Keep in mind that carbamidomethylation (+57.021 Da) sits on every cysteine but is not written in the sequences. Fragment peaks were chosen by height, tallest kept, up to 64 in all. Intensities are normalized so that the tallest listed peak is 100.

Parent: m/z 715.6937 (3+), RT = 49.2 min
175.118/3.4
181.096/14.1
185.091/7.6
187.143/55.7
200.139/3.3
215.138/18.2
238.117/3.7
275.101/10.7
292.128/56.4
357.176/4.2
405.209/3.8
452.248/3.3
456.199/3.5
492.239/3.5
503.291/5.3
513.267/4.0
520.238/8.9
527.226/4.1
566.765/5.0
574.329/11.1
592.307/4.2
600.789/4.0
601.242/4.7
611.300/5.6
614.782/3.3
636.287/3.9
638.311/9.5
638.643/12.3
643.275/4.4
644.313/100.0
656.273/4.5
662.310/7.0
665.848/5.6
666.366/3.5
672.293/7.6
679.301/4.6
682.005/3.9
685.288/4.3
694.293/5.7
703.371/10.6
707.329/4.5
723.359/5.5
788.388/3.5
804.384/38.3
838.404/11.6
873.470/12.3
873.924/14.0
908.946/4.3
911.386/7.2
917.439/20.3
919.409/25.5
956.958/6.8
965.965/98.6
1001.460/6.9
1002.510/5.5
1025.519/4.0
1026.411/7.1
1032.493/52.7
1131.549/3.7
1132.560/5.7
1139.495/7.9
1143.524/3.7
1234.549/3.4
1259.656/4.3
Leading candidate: TLPSATEDAKEEGLEAQISR (high, 99%)
Modified residues: none
Formula: C89H149N25O36
Monoisotopic mass: 2144.0597 Da
Mass error: -0.2 ppm
Cleavages seen: 15 of 19
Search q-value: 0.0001
Protein: N-terminal EF-hand calcium-binding protein 2 (NECAB2, Q7Z6G3)
Protein positions: 235-254
Measured neutral mass: 2144.059 Da
Residues whose order the peaks leave open: T6-E7, G13-L14, Q17-S19
Interpreted peaks:
m/z 175.118: y(1)
m/z 503.291: y(4)
m/z 574.329: y(5)
m/z 703.371: y(6)
m/z 873.470: y(8)
m/z 1002.510: y(9)
m/z 1131.549: y(10)
m/z 1259.656: y(11)
m/z 665.848: y(12)^2
m/z 723.359: y(13)^2
m/z 838.404: y(15)^2
m/z 873.924: y(16)^2
m/z 917.439: y(17)^2
m/z 965.965: y(18)^2
m/z 644.313: y(18)^3
m/z 682.005: y(19)^3
m/z 215.138: b(2)
m/z 956.958: y(18)-H2O^2
m/z 452.248: b(5)-H2O
m/z 187.143: a(2)
m/z 357.176: PSAT internal
m/z 601.242: PSATED internal

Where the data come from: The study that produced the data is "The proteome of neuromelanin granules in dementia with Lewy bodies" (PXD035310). The sample was sourced from Homo sapiens. The digestion used trypsin. The instrument in this experiment was Orbitrap Fusion Lumos; ions were fragmented by HCD.